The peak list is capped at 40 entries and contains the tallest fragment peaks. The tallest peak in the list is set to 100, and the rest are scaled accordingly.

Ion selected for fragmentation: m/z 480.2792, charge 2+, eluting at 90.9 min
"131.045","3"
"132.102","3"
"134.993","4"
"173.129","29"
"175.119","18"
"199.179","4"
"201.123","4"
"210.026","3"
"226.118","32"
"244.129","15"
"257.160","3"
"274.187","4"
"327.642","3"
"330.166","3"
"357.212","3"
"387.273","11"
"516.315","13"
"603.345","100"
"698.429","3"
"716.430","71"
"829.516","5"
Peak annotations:
b1 131.045
internal LS-CO 173.129
y1 175.119
internal LS 201.123
b2-H2O 226.118
b2 244.129
y2-NH3 257.160
y2 274.187
internal LSE 330.166
b3 357.212
y3 387.273
y4 516.315
y5 603.345
y6 716.430
y7 829.516
Rank 1: (+43.01)-SILSELVR [90%]
PTMs: carbamylation on the N-terminus; Error: -0.9 ppm; Backbone bonds with an ion: 7 of 7; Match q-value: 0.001; Residues the ladder does not order: none

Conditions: The sample was digested using trypsin. Measured on Q Exactive Plus.